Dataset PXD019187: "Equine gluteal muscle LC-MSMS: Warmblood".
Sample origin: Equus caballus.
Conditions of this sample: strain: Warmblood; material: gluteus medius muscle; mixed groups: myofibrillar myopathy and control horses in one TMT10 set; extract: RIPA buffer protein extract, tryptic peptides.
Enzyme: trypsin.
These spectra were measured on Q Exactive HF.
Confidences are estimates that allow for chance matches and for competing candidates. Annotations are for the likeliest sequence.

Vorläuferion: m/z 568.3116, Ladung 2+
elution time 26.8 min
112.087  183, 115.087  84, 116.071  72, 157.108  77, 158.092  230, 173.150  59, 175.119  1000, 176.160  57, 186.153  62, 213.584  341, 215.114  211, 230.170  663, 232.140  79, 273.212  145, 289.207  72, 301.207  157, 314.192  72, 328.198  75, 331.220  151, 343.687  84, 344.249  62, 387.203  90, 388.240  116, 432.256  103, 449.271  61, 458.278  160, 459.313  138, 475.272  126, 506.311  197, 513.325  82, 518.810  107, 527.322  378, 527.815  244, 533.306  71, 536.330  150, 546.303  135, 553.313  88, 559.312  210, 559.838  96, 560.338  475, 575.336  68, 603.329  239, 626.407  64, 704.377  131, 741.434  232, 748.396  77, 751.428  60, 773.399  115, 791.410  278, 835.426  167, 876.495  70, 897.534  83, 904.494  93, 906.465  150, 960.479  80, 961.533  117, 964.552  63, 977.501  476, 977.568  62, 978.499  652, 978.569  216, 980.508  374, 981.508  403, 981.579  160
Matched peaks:
175.119 y1
232.140 y2
432.256 y4
533.306 y5
748.396 y7
835.426 y8
301.207 b1
388.240 b2
475.272 b3
603.329 b4
704.377 b5
791.410 b6
904.494 b7
157.108 y1-H2O
158.092 y1-NH3
215.114 y2-NH3
328.198 y3-NH3
773.399 b6-H2O
273.212 a1
575.336 a4
876.495 a7
559.312 p-H2O 2+
112.087 Imm-R-NH3
230.170 tag ion
Interpretation: (tmt)-ASSQTSLGR [0.99]
Modified residues: a TMT 6/10/11-plex tag on the N-terminus
Elemental formula: C43[13C]4H83N14[15N]O17
Calculated mass: 1134.6196 Da
Bond coverage: 8 of 8
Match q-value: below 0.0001
Protein match: Myomesin 2 (MYOM2, F7AS17)
Taxon: Equus caballus
Precursor neutral mass: 1134.609 Da
Residues the ladder does not order: none